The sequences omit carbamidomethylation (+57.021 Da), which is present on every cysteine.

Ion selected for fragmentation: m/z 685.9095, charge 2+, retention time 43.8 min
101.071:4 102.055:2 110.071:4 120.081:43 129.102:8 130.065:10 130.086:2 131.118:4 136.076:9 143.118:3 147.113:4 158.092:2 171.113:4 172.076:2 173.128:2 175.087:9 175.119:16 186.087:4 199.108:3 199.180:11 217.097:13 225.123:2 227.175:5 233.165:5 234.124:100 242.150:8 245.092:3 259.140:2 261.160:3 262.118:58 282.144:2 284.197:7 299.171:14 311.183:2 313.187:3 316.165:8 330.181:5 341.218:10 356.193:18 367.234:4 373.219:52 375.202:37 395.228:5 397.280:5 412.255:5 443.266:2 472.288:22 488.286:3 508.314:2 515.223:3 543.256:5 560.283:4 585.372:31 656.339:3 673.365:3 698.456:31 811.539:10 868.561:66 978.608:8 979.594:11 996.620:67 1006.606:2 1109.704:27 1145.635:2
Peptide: NFIQGLILVPTR
Certainty: confident, 99%
Runners-up: none
Mods: none | Molecular formula: C64H107N17O16 | Calculated mass: 1369.8082 Da | Mass error: -2.7 ppm | Share of listed intensity explained: 86% | Cleavages seen: 9 of 11 | Source protein: RNA helicase (PF3D7_0320800, O97285) | Location: 127-138 | Protein's organism: Plasmodium falciparum | Order taken from the database: N1-F2, P10-T11
Matched peaks: Q immonium at 101.07; F immonium at 120.08; internal-GL-28 at 143.12; y1-17 at 158.09; internal-GL at 171.11; y1 at 175.12; internal-QG at 186.09; internal-PT at 199.11; internal-LI-28 at 199.18; internal-LI at 227.18; internal-FI-28 at 233.17; a2 at 234.12; internal-IQ at 242.15; b2-17 at 245.09; y2-17 at 259.14; internal-FI at 261.16; b2 at 262.12; internal-GLI at 284.20; internal-IQG at 299.17; y6-17^2 at 341.22; y3-17 at 356.19; y3 at 373.22; b3 at 375.20; internal-GLIL at 397.28; internal-IQGL at 412.26; y4 at 472.29; b5-17 at 543.26; b5 at 560.28; y5 at 585.37; b6-17 at 656.34; b6 at 673.37; y6 at 698.46; y7 at 811.54; y8 at 868.56; y9-18 at 978.61; y9-17 at 979.59; y9 at 996.62; y10 at 1109.70

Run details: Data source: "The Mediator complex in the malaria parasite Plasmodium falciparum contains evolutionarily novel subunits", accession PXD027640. In terms of species, the sample is from Plasmodium falciparum 3D7. The sample: strain: 3D7; genotype: PfMed31 HA-tagged; treatment: bait: PfMed31-HA. The peptides come from proteins digested with trypsin. Data were collected on Q Exactive.